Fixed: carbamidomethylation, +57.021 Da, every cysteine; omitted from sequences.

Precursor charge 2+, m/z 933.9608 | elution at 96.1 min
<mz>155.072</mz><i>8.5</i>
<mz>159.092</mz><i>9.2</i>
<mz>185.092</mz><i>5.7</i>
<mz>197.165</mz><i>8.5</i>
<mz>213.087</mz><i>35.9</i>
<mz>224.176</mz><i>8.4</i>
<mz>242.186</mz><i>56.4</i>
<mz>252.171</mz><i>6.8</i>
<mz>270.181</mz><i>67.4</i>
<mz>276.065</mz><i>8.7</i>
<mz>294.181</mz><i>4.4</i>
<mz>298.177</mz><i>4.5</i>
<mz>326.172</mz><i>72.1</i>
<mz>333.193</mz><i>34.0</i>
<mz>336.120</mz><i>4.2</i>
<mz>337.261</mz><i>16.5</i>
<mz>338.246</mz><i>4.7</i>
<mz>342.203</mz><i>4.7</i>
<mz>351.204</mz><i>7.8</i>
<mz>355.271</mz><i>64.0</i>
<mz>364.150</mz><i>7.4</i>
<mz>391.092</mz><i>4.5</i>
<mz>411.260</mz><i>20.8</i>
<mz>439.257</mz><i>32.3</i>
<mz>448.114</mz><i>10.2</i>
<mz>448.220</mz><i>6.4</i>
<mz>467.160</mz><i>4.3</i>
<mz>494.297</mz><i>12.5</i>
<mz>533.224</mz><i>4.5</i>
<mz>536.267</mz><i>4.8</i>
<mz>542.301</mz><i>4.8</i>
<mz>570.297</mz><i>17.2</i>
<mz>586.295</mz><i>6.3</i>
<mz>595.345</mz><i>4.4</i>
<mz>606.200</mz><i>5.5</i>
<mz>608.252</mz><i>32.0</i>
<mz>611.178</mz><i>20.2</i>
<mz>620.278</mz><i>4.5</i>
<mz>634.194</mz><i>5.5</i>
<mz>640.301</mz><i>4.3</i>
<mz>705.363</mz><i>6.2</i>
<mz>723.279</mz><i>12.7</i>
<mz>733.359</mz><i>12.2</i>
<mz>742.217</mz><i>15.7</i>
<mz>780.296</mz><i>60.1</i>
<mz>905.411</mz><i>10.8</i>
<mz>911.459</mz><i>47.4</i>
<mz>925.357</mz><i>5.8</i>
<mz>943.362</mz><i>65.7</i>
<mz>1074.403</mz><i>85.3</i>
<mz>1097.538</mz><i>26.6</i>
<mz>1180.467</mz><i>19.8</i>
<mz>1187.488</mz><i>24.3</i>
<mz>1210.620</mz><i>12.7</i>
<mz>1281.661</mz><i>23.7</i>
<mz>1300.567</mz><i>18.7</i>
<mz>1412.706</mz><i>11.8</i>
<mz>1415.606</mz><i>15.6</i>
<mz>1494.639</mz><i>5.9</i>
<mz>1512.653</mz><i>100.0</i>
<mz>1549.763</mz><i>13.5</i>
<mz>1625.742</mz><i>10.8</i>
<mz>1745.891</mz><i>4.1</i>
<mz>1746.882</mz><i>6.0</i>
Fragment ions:
333.193 y2 +WK
448.220 y3 +D
608.252 y4 +C
723.279 y5 +D
780.296 y6 +G
943.362 y7 +Y
1074.403 y8 +M
1187.488 y9 +I
1300.567 y10 +L
1415.606 y11 +D
1512.653 y12 +P
1625.742 y13 +I
242.186 b2 +IK
355.271 b3 +I
925.357 y7-H2O
1494.639 y12-H2O
224.176 b2-H2O
337.261 b3-H2O
338.246 b3-NH3
185.092 int PD-CO
213.087 int PD
276.065 int DC
326.172 int IPD
336.120 int YGD
342.203 int DLI
391.092 int DCD
439.257 int IPDL
448.114 int GDCD
467.160 int MYGD
570.297 int PDLIM
733.359 int PDLIMY
159.092 W immonium
Possible sequences:
#1 IKIPDLIMYGDCDWK, 0.99
Molecular formula: C85H131N19O24S2
Calculated mass: 1865.9056 Da
Mass error: +0.8 ppm
Explained intensity: 67%
Cleavages seen: 12 of 14
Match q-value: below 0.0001
Protein: Cytosol aminopeptidase (g.25466, A0A1B6F785)
Residues the ladder does not order: I1-K2, W14-K15
Further peaks fit a co-eluting peptide: GPLTIEQGADAPVHMALWPVEENAPR/3 at m/z 933.47, with y5 586.295, y8 911.459, y9 1097.538, y10 1210.620, y11 1281.661, y12 1412.706, y13 1549.763, y15 1745.891

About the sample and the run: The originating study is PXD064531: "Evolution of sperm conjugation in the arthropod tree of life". Spermatostyles microdissected from seminal vesicles, sperm removed, solubilised in Laemmli buffer, separated by SDS-PAGE into 4 slices, in-gel trypsin digestion; nanoLC C18 90 min gradient on Orbitrap Fusion Lumos, data-dependent top-20 CID MS/MS. Recorded for this sample: organism: Cuerna striata; material: spermatostyles (pooled from several males); extract: SDS-PAGE gel slice, in-gel tryptic digest; fraction: gel slice 3. Proteolysis: trypsin. Acquisition instrument: Orbitrap Fusion Lumos.